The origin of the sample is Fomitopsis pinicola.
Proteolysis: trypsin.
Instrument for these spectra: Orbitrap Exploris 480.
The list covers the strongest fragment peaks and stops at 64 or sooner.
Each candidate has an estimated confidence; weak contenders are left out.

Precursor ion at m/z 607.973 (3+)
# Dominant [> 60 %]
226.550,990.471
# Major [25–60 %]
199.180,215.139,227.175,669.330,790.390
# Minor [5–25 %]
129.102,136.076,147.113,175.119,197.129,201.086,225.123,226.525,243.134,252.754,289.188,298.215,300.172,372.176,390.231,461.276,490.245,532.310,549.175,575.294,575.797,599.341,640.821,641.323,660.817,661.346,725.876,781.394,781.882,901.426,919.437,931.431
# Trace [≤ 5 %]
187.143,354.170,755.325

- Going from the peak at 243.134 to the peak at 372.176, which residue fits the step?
  The spacing of 129.042 matches glutamate (E), whose residue mass is 129.043.

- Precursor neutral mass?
  The expression (m/z − 1.00728) × 3 evaluates to 1820.897 Da.

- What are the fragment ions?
  - y1, 175.12
- y5, 599.34
- y5²⁺, 300.17
- y8²⁺, 490.25
- y10²⁺, 575.29
- y11²⁺, 640.82
- y12²⁺, 669.33
- y13²⁺, 725.88
- y14²⁺, 790.39
- b2, 243.13
- b3, 372.18
- b12²⁺, 660.82
- y14-H2O²⁺, 781.39
- y14-NH3²⁺, 781.88
- b2-H2O, 225.12
- b3-H2O, 354.17
- a2, 215.14
- y10²⁺ isotope, 575.80
- y11²⁺ isotope, 641.32

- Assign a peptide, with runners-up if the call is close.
  EIEIGMGIHNEPGNRR (confident)

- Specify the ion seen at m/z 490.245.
  The peak at m/z 490.245 is y8²⁺: the last 8 residues (HNEPGNRR), charge 2+.